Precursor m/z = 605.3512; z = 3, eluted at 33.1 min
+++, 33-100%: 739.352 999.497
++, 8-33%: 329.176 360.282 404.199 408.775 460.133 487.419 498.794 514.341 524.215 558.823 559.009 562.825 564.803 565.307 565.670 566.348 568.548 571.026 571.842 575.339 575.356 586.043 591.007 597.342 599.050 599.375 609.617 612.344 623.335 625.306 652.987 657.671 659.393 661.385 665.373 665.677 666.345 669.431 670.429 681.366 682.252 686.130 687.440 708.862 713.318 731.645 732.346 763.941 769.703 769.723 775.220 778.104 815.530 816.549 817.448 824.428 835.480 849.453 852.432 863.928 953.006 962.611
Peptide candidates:
1. RQPDAGNIFKITGLGVK [highly likely]
Modifications: none; Error: +5.9 ppm; Explained intensity: 30%; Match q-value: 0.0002; Order taken from the database: R1-D4, A5-G6, I11-K17
Ions assigned: b7 at 739.352, b9 at 999.497, b8 at 852.432, y7 at 687.440, y9 at 962.611, y8 at 815.530, b6 at 625.306, y7-18 at 669.431, y13(2+) at 659.393

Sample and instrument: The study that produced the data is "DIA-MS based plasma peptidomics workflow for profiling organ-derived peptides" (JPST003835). Sample origin: Mus musculus. Sample conditions: material: liver; extract: endogenous peptide extract. The peptides were not produced by a protease digestion step. Acquisition was done on timsTOF HT.